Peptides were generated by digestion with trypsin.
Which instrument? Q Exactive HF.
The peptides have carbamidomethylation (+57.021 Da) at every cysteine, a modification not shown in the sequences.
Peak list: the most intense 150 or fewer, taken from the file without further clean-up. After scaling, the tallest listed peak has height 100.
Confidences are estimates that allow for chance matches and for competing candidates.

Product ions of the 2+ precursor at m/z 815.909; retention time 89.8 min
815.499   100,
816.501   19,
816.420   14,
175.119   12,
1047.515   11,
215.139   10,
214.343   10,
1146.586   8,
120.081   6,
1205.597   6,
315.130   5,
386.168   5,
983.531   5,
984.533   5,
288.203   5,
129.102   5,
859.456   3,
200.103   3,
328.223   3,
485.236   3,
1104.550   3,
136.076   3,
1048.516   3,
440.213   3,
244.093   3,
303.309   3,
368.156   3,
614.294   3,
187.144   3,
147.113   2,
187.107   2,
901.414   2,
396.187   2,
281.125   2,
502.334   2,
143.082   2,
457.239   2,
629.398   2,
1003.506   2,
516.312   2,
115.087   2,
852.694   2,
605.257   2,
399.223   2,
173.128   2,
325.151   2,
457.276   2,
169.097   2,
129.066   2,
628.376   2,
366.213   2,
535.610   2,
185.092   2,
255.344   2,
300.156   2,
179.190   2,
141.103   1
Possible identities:
- AAGADVVGMDDLAAQVK (very strong)
PTMs: none | Elemental formula: C68H115N19O25S | Explained intensity: 21% | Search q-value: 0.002 | Precursor neutral mass: 1629.803 Da | Order not fixed by the main ion series: A4-D5, G8-M9, A13-V16
Annotation: 115.087 a2 | 129.102 y1-H2O | 143.082 b2 | 147.113 y1 | 200.103 b3 | 244.093 int. GAD | 300.156 int. DLA | 315.130 int. AGAD | 368.156 b5-H2O | 386.168 b5 | 457.239 a6 | 485.236 b6 | 516.312 y5 | 629.398 y6 | 859.456 y8 | 1047.515 y10 | 1048.516 y10 iso1 | 1146.586 y11